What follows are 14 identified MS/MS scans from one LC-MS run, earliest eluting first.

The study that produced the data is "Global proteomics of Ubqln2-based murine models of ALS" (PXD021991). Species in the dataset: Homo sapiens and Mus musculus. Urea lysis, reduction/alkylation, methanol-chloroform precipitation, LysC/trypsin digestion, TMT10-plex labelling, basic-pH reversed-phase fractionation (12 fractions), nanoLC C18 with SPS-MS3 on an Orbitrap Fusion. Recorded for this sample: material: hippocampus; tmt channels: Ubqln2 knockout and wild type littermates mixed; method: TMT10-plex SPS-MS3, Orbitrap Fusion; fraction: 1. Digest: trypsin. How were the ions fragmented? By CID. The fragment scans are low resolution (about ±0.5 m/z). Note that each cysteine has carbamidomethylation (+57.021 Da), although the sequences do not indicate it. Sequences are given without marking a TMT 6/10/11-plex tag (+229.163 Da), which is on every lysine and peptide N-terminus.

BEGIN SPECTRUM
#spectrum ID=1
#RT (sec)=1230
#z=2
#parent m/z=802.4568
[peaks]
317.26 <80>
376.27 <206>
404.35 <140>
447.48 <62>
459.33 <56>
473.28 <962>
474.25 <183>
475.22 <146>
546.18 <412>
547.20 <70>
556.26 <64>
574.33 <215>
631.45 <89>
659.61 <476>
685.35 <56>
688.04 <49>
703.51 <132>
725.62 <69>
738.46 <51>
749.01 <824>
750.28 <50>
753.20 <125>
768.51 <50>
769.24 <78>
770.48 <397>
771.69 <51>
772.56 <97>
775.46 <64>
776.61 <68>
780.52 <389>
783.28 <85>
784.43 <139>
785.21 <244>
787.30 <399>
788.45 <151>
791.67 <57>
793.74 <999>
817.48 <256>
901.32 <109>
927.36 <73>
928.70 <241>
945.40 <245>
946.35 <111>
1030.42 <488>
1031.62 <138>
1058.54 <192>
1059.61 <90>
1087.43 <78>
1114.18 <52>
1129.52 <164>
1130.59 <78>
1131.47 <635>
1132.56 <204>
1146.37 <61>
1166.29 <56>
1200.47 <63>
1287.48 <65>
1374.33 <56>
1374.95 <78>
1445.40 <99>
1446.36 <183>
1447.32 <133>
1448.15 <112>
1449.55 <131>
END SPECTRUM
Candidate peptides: {"SSAAIQNETPK": 0.99}
Precursor mass error: +0.5 ppm
Share of listed intensity explained: 61%
From protein: Protein FAM76B (Fam76b, Q80XP8)
Residues: 207-217
Observed mass: 1602.899 Da
Identified fragments: 317.26 -> b1+ | 376.27 -> y1+ or a2+ | 404.35 -> b2+ | 473.28 -> y2+ | 474.25 -> y2+ M+1 | 546.18 -> b4+ | 547.20 -> b4+ M+1 | 574.33 -> y3+ | 659.61 -> b5+ | 685.35 -> y4-H2O+ | 703.51 -> y4+ | 769.24 -> b6-H2O+ | 787.30 -> b6+ | 788.45 -> b6+ M+1 | 793.74 -> prec-H2O++ | 817.48 -> y5+ | 901.32 -> b7+ | 927.36 -> y6-H2O+ | 945.40 -> y6+ | 946.35 -> y6+ M+1 | 1030.42 -> b8+ | 1058.54 -> y7+ | 1059.61 -> y7+ M+1 | 1129.52 -> y8+ | 1130.59 -> y8+ M+1 | 1131.47 -> b9+ | 1132.56 -> b9+ M+1 | 1287.48 -> y10+

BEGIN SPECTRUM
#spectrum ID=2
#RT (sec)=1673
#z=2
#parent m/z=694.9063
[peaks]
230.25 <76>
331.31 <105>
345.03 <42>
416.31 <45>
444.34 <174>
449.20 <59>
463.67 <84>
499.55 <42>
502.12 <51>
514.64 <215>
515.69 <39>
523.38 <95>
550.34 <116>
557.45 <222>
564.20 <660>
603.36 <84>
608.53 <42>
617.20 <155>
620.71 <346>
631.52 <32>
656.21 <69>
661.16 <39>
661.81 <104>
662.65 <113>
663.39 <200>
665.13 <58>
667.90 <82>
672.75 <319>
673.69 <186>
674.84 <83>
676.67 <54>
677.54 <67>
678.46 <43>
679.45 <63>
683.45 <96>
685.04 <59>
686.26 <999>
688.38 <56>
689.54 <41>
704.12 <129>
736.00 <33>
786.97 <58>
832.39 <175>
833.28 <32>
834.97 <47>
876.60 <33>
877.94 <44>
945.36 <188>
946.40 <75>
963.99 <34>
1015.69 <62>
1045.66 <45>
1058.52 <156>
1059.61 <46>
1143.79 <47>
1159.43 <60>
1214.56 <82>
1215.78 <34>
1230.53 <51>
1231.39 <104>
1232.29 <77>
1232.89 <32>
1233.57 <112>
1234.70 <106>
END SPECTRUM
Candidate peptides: {"TLLQTTGAQAR": 0.99}
Precursor mass error: -0.4 ppm
Share of listed intensity explained: 36%
From protein: DDHD domain containing 1 (Ddhd1, F8WIJ5)
Residues: 183-193
Observed mass: 1387.798 Da
Identified fragments: 331.31 -> b1+ | 416.31 -> a2+ | 444.34 -> b2+ | 557.45 -> b3+ | 603.36 -> y6+ | 686.26 -> prec-H2O++ | 704.12 -> y7+ | 832.39 -> y8+ | 833.28 -> y8+ M+1 | 945.36 -> y9+ | 946.40 -> y9+ M+1 | 1015.69 -> b8+ | 1058.52 -> y10+ | 1059.61 -> y10+ M+1 | 1143.79 -> b9+ | 1214.56 -> b10+

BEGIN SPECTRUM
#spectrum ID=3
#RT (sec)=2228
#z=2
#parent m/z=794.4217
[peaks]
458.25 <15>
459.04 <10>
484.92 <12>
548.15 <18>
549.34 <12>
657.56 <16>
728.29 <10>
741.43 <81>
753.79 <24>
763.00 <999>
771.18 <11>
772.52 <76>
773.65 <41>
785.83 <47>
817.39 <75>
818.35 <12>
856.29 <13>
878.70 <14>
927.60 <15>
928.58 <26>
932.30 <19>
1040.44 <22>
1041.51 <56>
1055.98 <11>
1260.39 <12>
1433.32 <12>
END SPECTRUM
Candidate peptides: {"VEQAAQAIPM(ox)ER": 0.90}
Precursor mass error: -0.1 ppm
Share of listed intensity explained: 2%
From protein: Amyloid beta precursor like protein 1 (Aplp1, Q03157)
Residues: 107-118
Observed mass: 1586.829 Da
Identified fragments: 548.15 -> y4+ | 1040.44 -> b8+

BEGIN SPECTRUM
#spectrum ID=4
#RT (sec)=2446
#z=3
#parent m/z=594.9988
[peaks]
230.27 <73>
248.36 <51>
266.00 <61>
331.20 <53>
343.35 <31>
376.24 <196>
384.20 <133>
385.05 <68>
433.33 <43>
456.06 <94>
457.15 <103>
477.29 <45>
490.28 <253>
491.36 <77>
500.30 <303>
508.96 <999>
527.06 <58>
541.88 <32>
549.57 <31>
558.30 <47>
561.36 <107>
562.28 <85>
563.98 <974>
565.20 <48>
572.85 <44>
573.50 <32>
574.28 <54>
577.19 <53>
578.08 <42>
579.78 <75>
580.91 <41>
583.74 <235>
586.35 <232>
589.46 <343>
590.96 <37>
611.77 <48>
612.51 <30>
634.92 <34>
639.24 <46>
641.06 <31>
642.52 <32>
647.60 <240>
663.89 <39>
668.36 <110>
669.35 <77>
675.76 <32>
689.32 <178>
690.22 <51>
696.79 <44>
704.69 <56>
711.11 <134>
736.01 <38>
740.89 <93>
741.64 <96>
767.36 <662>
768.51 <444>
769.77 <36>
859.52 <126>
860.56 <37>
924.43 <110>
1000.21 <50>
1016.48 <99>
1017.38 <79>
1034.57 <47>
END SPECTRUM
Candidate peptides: {"NIPNVPENDANK": 0.95}
Precursor mass error: +3.8 ppm
Share of listed intensity explained: 39%
From protein: Protein GOLM2 (Golm2, Q6P2L7)
Residues: 215-226
Observed mass: 1781.975 Da
Identified fragments: 376.24 -> y1+ | 384.20 -> b5++ | 457.15 -> b2+ | 490.28 -> y2+ | 491.36 -> y2+ M+1 | 508.96 -> y7++ | 558.30 -> y8++ | 561.36 -> y3+ | 611.77 -> b9++ | 647.60 -> b10++ | 663.89 -> y10++ | 668.36 -> b4+ | 767.36 -> b5+ | 1016.48 -> y7+ | 1017.38 -> y7+ M+1

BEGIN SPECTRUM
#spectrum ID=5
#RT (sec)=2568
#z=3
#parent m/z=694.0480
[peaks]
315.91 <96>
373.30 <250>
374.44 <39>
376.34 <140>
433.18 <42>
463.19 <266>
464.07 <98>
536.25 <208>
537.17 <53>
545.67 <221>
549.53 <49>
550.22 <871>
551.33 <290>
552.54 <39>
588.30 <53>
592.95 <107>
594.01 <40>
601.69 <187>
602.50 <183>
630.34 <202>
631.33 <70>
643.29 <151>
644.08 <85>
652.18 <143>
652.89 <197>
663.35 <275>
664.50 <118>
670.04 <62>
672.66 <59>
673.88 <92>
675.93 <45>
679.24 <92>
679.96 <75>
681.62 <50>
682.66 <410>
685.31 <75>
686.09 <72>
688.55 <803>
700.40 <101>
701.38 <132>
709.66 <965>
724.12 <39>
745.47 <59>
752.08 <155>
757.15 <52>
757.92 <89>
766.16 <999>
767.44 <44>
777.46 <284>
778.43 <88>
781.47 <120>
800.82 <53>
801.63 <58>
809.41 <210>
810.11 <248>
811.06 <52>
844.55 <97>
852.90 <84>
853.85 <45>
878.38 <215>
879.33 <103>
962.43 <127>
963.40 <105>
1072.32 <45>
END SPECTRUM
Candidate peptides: {"ERDDGSVTITNLSSK": 0.99}
Precursor mass error: +0.4 ppm
Share of listed intensity explained: 62%
Observed mass: 2079.122 Da
Identified fragments: 315.91 -> b3++ | 373.30 -> b4++ | 376.34 -> y1+ | 463.19 -> y2+ | 464.07 -> y2+ M+1 | 536.25 -> b8-H2O++ | 545.67 -> b8++ | 550.22 -> y3+ | 551.33 -> y3+ M+1 | 592.95 -> b9-H2O++ | 601.69 -> b9++ | 630.34 -> b3+ | 631.33 -> b3+ M+1 | 643.29 -> b10-H2O++ | 652.18 -> b10++ | 663.35 -> y4+ | 664.50 -> y4+ M+1 | 700.40 -> b11-H2O++ | 709.66 -> b11++ | 745.47 -> b4+ | 766.16 -> b12++ | 777.46 -> y5+ | 778.43 -> y5+ M+1 | 809.41 -> b13++ | 878.38 -> y6+ | 879.33 -> y6+ M+1

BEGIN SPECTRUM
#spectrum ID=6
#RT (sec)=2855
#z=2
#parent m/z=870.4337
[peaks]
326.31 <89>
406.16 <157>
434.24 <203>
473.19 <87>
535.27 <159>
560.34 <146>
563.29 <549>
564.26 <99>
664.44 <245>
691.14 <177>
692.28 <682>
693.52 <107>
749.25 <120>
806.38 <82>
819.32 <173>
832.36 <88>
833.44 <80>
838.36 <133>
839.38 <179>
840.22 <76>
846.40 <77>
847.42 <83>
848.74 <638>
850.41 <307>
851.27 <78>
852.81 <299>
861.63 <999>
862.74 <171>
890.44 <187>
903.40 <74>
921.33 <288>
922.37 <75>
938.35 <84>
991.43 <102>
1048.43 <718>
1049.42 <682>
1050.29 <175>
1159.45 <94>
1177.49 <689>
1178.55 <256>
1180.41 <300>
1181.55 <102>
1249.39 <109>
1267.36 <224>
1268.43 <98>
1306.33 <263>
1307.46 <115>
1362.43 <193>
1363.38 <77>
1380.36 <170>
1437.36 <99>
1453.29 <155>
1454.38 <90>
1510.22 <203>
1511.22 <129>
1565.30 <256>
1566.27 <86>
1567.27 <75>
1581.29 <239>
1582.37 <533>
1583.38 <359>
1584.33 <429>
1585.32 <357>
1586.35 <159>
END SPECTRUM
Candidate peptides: {"GFEEGTAQMSLGQR": 0.99}
Precursor mass error: +1.0 ppm
Share of listed intensity explained: 55%
From protein: Peptidyl-prolyl cis-trans isomerase FKBP1B (Fkbp1b, Q9Z2I2)
Residues: 59-72
Observed mass: 1738.853 Da
Identified fragments: 406.16 -> a2+ | 434.24 -> b2+ | 473.19 -> y4+ | 535.27 -> a3+ | 560.34 -> y5+ | 563.29 -> b3+ | 564.26 -> b3+ M+1 | 691.14 -> y6+ | 692.28 -> b4+ | 749.25 -> b5+ | 819.32 -> y7+ | 832.36 -> b6-H2O+ | 850.41 -> b6+ | 851.27 -> b6+ M+1 | 861.63 -> prec-H2O++ | 890.44 -> y8+ | 903.40 -> b7-H2O+ | 921.33 -> b7+ | 922.37 -> b7+ M+1 | 991.43 -> y9+ | 1048.43 -> y10+ | 1159.45 -> y11-H2O+ | 1177.49 -> y11+ | 1178.55 -> y11+ M+1 | 1180.41 -> b9+ | 1181.55 -> b9+ M+1 | 1249.39 -> b10-H2O+ | 1267.36 -> b10+ | 1268.43 -> b10+ M+1 | 1306.33 -> y12+ | 1307.46 -> y12+ M+1 | 1362.43 -> b11-H2O+ | 1363.38 -> b11-H2O+ M+1

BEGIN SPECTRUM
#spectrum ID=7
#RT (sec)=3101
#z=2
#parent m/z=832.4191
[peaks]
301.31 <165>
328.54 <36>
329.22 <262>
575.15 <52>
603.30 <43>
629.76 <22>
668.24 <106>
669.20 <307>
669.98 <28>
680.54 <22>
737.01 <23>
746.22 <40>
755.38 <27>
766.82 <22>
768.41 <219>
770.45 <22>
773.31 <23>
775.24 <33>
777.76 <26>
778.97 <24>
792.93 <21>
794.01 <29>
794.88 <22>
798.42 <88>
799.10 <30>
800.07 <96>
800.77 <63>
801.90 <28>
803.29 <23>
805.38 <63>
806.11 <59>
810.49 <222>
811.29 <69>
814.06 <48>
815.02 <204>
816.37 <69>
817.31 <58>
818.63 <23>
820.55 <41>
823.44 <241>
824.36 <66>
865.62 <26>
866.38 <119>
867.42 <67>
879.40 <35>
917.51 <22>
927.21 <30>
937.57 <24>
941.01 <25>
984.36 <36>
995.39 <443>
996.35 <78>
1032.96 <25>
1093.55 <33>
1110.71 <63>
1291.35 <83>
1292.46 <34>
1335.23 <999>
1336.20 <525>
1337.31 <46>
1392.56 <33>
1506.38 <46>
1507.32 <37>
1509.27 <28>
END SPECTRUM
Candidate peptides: {"VPQDEWSGYTPR": 0.99}
Precursor mass error: +1.9 ppm
Share of listed intensity explained: 62%
From protein: Disks large-associated protein 1 (Dlgap1, Q9D415)
Residues: 326-337
Observed mass: 1662.824 Da
Identified fragments: 301.31 -> a1+ | 329.22 -> b1+ | 575.15 -> y5-H2O+ | 668.24 -> y11++ | 669.20 -> b4+ | 770.45 -> a5+ | 798.42 -> b5+ | 823.44 -> prec-H2O++ | 866.38 -> y7+ | 867.42 -> y7+ M+1 | 984.36 -> b6+ | 995.39 -> y8+ | 996.35 -> y8+ M+1 | 1093.55 -> y9-NH3+ | 1291.35 -> b9+ | 1292.46 -> b9+ M+1 | 1335.23 -> y11+ | 1336.20 -> y11+ M+1 | 1392.56 -> b10+

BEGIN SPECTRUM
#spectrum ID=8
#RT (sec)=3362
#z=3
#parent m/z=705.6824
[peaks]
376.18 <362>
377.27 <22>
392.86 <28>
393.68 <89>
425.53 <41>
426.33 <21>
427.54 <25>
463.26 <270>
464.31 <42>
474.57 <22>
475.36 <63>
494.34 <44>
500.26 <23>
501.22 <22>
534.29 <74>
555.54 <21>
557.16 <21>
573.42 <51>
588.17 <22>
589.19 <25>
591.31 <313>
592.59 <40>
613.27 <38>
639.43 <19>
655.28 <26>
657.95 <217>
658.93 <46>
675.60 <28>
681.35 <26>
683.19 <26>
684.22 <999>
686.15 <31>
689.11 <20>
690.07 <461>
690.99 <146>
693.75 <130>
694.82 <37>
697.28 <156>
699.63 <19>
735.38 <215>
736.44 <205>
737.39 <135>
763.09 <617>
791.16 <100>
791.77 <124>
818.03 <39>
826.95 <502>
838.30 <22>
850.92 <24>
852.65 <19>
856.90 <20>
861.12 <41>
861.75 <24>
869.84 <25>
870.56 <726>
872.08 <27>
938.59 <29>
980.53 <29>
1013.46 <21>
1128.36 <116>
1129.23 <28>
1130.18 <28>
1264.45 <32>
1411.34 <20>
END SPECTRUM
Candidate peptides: {"M(ox)SDSMDTDPSVLGASK": 0.90, "MSDSM(ox)DTDPSVLGASK": 0.05}
Precursor mass error: -1.1 ppm
Share of listed intensity explained: 40%
From protein: Ras-related protein Rab-3B (Rab3b, Q9CZT8)
Residues: 187-202
Observed mass: 2114.025 Da
Identified fragments (top candidate): 376.18 -> y1+ | 463.26 -> y2+ | 494.34 -> y8++ | 534.29 -> y3+ | 591.31 -> y4+ | 613.27 -> b9++ | 697.28 -> b11-H2O++ | 763.09 -> b12++ | 791.77 -> b13++ | 869.84 -> y15++ | 870.56 -> b15++ | 1013.46 -> b7+ | 1128.36 -> b8+ | 1129.23 -> b8+ M+1

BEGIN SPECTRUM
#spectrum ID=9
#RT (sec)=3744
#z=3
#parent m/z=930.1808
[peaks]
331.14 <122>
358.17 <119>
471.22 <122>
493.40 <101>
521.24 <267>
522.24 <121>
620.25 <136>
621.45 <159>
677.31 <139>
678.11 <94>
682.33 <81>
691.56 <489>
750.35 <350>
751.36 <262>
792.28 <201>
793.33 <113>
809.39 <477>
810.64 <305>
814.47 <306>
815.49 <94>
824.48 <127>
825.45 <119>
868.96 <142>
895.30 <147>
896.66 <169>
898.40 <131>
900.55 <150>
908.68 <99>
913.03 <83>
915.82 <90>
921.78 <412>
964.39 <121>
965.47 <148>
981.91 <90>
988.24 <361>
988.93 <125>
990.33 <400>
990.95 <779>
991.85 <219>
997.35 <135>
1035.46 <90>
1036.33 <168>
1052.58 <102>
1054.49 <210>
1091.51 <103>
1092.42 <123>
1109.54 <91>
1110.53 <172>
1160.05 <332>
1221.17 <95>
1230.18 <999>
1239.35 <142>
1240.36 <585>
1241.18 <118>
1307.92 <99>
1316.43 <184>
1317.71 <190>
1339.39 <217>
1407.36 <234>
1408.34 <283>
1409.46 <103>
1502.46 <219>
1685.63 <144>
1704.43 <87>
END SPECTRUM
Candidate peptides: {"TPSAVEPLKPQEEDQPIPAQR": 0.90}
Precursor mass error: +1.2 ppm
Share of listed intensity explained: 28%
From protein: Serine/threonine-protein kinase Nek4 (Nek4, Q9Z1J2)
Residues: 582-602
Observed mass: 2787.521 Da
Identified fragments: 331.14 -> b1+ | 471.22 -> y4+ | 691.56 -> b9++ | 809.39 -> y7+ | 814.47 -> b6+ | 815.49 -> b6+ M+1 | 868.96 -> b12++ | 988.24 -> y15++ | 990.95 -> b14++ | 1035.46 -> y9-H2O+ | 1052.58 -> y16++ | 1054.49 -> b15++ | 1160.05 -> b17++ | 1307.92 -> b20++

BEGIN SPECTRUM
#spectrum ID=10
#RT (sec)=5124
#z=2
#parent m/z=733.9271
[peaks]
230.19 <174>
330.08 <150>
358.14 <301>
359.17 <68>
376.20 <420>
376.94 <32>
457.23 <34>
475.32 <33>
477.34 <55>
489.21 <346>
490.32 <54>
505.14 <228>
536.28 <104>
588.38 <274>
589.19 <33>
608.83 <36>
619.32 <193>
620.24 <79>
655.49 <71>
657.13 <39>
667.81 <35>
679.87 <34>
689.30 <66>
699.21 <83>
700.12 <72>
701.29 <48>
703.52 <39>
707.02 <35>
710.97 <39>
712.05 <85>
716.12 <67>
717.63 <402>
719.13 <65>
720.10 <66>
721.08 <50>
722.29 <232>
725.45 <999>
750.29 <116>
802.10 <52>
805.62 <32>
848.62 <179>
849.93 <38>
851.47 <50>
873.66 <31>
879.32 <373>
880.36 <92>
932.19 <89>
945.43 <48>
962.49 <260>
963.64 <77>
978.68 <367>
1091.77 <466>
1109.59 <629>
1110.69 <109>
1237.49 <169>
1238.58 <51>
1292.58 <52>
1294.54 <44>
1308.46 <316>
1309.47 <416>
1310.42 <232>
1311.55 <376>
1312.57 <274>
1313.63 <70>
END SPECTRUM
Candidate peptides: {"QFNMEVLK": 0.99}
Precursor mass error: +1.9 ppm
Share of listed intensity explained: 46%
From protein: Protein furry homolog (Fry, E9Q8I9)
Residues: 2270-2277
Observed mass: 1465.840 Da
Identified fragments: 330.08 -> a1+ | 358.14 -> b1+ | 376.20 -> y1+ | 477.34 -> a2+ | 489.21 -> y2+ | 490.32 -> y2+ M+1 | 505.14 -> b2+ | 588.38 -> y3+ | 589.19 -> y3+ M+1 | 619.32 -> b3+ | 620.24 -> b3+ M+1 | 717.63 -> y4+ | 722.29 -> a4+ | 750.29 -> b4+ | 848.62 -> y5+ | 851.47 -> a5+ | 879.32 -> b5+ | 880.36 -> b5+ M+1 | 945.43 -> y6-NH3+ | 962.49 -> y6+ | 963.64 -> y6+ M+1 | 1109.59 -> y7+ | 1110.69 -> y7+ M+1

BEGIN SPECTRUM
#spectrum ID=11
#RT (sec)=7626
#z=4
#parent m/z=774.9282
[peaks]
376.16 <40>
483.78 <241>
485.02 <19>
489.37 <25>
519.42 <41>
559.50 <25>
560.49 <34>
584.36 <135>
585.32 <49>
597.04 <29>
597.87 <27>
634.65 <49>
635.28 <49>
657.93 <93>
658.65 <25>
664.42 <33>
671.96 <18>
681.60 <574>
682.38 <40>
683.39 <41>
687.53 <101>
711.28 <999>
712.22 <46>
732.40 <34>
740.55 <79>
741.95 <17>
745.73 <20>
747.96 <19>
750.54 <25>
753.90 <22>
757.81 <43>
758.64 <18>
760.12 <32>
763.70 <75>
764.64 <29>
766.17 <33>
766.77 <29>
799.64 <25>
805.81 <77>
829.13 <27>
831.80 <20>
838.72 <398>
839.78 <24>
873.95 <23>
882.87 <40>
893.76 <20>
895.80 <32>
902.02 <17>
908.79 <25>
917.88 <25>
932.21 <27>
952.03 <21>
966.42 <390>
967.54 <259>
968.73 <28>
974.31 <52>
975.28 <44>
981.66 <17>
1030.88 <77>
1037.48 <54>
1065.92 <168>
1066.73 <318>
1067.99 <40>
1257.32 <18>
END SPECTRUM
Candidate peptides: {"DLTHFGVVHGPSAQLLSAAPEGVPLAQR": 0.90}
Precursor mass error: +3.8 ppm
Share of listed intensity explained: 55%
From protein: WD repeat-containing protein 54 (Wdr54, Q9R0D8)
Residues: 30-57
Observed mass: 3095.684 Da
Identified fragments: 483.78 -> y9++ | 584.36 -> y5+ | 585.32 -> y5+ M+1 | 657.93 -> b17-H2O+++ | 683.39 -> y6+ | 687.53 -> b18+++ | 711.28 -> y14++ or b19+++ | 740.55 -> y7+ | 838.72 -> b14++ or b23+++ | 966.42 -> y9+ | 967.54 -> y9+ M+1 | 1037.48 -> y10+ | 1065.92 -> b19++

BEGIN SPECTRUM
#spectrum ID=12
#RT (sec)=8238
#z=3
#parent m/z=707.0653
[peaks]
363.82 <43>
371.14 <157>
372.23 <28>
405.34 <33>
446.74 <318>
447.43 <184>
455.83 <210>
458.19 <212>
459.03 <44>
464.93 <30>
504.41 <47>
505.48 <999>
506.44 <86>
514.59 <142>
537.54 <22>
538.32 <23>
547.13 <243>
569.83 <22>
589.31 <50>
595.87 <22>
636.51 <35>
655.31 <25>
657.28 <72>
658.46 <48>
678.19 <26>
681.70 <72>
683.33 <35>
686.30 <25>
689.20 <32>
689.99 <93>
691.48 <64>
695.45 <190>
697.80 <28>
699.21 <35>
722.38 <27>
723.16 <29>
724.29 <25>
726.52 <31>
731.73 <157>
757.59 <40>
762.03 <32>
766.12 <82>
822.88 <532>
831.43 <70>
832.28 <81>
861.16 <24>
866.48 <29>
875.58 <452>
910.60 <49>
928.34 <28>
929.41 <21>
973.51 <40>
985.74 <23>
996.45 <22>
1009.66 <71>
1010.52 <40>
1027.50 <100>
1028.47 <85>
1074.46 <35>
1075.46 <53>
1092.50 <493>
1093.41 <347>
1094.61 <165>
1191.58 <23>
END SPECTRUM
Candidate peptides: {"LAAAVATTVPFSATMSPVR": 0.90}
Precursor mass error: +1.4 ppm
Share of listed intensity explained: 52%
Observed mass: 2118.174 Da
Identified fragments: 371.14 -> y3+ | 372.23 -> y3+ M+1 | 458.19 -> y4+ | 459.03 -> y4+ M+1 | 505.48 -> b9-H2O++ | 514.59 -> b9++ | 547.13 -> y10++ | 589.31 -> y5+ | 655.31 -> b5+ | 726.52 -> b6+ | 766.12 -> b14++ | 822.88 -> b15-H2O++ | 1027.50 -> b9+ | 1074.46 -> y10-H2O+ | 1075.46 -> y10-NH3+ | 1092.50 -> y10+ | 1093.41 -> y10+ M+1 | 1191.58 -> y11+

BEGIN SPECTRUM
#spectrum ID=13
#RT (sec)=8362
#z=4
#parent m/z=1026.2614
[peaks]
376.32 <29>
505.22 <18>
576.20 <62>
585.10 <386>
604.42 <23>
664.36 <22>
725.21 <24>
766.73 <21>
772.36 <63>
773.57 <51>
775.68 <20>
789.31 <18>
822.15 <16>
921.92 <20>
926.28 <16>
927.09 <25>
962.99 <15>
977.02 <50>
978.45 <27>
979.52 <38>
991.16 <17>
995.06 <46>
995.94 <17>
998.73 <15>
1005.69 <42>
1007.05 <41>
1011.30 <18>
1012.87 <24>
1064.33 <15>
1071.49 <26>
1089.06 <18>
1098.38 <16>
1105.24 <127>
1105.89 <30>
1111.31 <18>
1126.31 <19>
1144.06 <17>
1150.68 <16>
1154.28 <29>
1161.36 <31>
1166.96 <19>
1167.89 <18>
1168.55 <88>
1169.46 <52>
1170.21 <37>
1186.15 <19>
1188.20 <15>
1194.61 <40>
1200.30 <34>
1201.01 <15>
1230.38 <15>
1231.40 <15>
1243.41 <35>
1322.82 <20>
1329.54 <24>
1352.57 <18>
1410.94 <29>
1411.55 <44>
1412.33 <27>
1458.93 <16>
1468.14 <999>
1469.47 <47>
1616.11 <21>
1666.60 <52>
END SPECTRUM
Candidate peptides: {"GHDLSPLASDILTNTSGSMDEGDDYLPPTTPAVEK": 0.90}
Precursor mass error: +0.6 ppm
Share of listed intensity explained: 53%
From protein: Microtubule-associated protein 2 (Map2, P20357)
Residues: 722-756
Observed mass: 4101.016 Da
Identified fragments: 376.32 -> y1+ | 585.10 -> y9++ | 604.42 -> y3+ | 772.36 -> y5+ | 1071.49 -> y8+ | 1168.55 -> y9+ | 1194.61 -> a10+ | 1329.54 -> b24++ | 1410.94 -> b25++ | 1468.14 -> b26++

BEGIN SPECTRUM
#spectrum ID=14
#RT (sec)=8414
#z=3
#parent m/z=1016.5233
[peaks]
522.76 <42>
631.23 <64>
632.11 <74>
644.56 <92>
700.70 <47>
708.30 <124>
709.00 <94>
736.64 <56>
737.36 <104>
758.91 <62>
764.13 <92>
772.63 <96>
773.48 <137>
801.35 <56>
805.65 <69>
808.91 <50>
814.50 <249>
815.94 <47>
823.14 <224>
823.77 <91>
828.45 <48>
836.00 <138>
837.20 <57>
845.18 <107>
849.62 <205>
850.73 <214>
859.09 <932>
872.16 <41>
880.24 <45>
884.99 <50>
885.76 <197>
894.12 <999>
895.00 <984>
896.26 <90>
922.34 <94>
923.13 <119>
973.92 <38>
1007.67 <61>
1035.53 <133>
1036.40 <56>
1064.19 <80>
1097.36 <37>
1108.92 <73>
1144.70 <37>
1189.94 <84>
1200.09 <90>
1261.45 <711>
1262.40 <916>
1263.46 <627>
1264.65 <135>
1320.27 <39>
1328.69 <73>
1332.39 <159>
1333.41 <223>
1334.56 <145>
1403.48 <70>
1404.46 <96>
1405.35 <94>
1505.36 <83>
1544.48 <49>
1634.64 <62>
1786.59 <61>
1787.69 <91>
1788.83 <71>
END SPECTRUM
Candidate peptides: {"RLSLESEGANEGATAAPELSALEEAFR": 0.90}
Precursor mass error: +2.3 ppm
Share of listed intensity explained: 30%
From protein: Tubulin polymerization-promoting protein (Tppp, Q7TQD2)
Residues: 29-55
Observed mass: 3046.548 Da
Identified fragments: 522.76 -> b7++ | 631.23 -> y11++ | 708.30 -> b11++ | 736.64 -> b12++ | 764.13 -> y6+ | 772.63 -> b13++ | 823.14 -> b14++ | 828.45 -> b5+ | 884.99 -> b16-H2O++ | 894.12 -> b16++ | 922.34 -> y8+ | 973.92 -> y19++ | 1035.53 -> y9+ | 1036.40 -> y9+ M+1 | 1189.94 -> b22-H2O++ | 1261.45 -> y11+ | 1332.39 -> y12+ | 1403.48 -> y13+ | 1786.59 -> b16+